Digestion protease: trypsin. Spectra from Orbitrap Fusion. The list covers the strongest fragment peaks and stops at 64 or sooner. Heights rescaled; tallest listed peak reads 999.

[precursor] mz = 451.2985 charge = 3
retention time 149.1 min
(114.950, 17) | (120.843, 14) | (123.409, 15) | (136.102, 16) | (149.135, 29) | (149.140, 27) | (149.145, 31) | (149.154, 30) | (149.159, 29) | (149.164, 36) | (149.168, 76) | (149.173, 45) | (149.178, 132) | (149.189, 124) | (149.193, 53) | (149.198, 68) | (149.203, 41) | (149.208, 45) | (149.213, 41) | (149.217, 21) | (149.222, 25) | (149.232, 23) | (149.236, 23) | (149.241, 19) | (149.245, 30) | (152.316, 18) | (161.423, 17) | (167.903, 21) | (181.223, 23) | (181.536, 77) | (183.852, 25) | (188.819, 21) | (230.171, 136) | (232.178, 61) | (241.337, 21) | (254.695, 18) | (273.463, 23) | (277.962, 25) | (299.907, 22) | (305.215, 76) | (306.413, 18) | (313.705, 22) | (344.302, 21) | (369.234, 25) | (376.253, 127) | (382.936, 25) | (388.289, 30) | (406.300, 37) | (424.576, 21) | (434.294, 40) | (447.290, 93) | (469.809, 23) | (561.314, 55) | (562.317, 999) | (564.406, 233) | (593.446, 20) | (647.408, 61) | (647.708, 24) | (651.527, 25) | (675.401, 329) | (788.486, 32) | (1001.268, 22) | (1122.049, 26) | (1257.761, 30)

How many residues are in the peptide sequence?
Residues: 7.

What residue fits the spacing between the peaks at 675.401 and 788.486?
The residue matching the gap of 113.085 is leucine or isoleucine (L/I), residue mass 113.084.

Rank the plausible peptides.
- (+304.21)-AADLLLK(+304.21), good, 90%

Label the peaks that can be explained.
tag ion 305.22; b1 376.25; y1-NH3 434.29; b2 447.29; b3 562.32; y2 564.41; a4 647.41; b4 675.40; b5 788.49